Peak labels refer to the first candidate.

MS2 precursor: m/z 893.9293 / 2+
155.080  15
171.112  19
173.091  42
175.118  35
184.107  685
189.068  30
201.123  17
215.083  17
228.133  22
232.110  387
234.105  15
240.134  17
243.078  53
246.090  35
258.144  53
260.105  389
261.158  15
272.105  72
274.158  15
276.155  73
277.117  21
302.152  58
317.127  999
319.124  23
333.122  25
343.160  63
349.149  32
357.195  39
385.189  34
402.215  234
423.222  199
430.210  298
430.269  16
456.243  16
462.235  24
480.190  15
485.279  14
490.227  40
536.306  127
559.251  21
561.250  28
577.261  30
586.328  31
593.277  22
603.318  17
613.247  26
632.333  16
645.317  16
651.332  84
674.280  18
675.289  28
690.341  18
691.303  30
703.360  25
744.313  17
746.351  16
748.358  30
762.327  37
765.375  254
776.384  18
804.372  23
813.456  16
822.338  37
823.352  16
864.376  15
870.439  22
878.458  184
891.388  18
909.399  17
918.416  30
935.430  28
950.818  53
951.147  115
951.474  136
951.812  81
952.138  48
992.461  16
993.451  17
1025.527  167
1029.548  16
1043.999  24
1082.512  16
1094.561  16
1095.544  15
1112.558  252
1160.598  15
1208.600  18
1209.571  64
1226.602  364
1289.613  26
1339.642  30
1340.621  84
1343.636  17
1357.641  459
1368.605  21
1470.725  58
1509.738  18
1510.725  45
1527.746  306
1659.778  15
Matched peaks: 276.155 y2 +EK; 423.222 y3 +F; 536.306 y4 +I; 651.332 y5 +D; 765.375 y6 +N; 878.458 y7 +I; 1025.527 y8 +F; 1112.558 y9 +S; 1226.602 y10 +N; 1357.641 y11 +M; 1470.725 y12 +I; 1527.746 y13 +G; 260.105 b2 +AM(+57.02); 317.127 b3 +G; 430.210 b4 +I; 561.250 b5 +M; 675.289 b6 +N; 762.327 b7 +S; 909.399 b8 +F; 258.144 y2-H2O; 1208.600 y10-H2O; 1209.571 y10-NH3; 1339.642 y11-H2O; 1340.621 y11-NH3; 1509.738 y13-H2O; 1510.725 y13-NH3; 744.313 b7-H2O; 891.388 b8-H2O; 232.110 a2; 402.215 a4; 171.112 int GI; 228.133 int IN; 246.090 int M(+57.02)G; 261.158 int FI; 277.117 int FE; 302.152 int GIM; 333.122 int MNS; 343.160 int IND; 349.149 int NSF; 456.243 int INDI; 462.235 int NSFI; 480.190 int MNSF; 490.227 int FIND
Possible peptides: {"AM(+57.02)GIMNSFINDIFEK": "about even", "(+57.02)-AMGIMNSFINDIFEK": "less likely"}
These differ only in where the modification sits.
Precursor neutral mass: 1785.844 Da

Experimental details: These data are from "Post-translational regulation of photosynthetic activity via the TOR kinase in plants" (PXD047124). The sample was prepared from Nicotiana benthamiana. The sample: material: leaf; treatment: AZD-8055 (TOR inhibitor); dose: 10 µM. Cleaved with trypsin. The instrument was Q Exactive, and the fragmentation method was HCD.